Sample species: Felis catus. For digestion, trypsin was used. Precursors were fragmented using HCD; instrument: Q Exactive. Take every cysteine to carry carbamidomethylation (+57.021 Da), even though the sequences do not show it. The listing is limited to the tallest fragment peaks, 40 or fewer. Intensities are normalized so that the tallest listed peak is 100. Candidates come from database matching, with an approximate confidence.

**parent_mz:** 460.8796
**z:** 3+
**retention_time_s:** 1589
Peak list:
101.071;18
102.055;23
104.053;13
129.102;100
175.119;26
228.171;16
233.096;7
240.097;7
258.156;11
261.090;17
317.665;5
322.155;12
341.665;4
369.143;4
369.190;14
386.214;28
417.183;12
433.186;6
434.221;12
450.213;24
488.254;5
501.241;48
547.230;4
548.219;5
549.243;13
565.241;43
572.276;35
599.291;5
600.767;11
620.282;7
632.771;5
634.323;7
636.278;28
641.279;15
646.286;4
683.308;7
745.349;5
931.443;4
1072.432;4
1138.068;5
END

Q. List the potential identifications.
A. {"VKMEEQADQM[+15.9949]R": "99%"}

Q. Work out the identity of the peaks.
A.
101.071 → Q immonium
102.055 → E immonium
104.053 → M immonium
175.119 → y1
228.171 → b2
258.156 → y2-CH4SO
322.155 → y2
386.214 → y3-CH4SO
433.186 → y3-NH3
450.213 → y3
488.254 → b4
501.241 → y4-CH4SO
547.230 → y4-H2O
548.219 → y4-NH3
565.241 → y4
572.276 → y5-CH4SO
599.291 → b5-H2O
632.771 → y10-NH3++
636.278 → y5
641.279 → y10++
745.349 → b6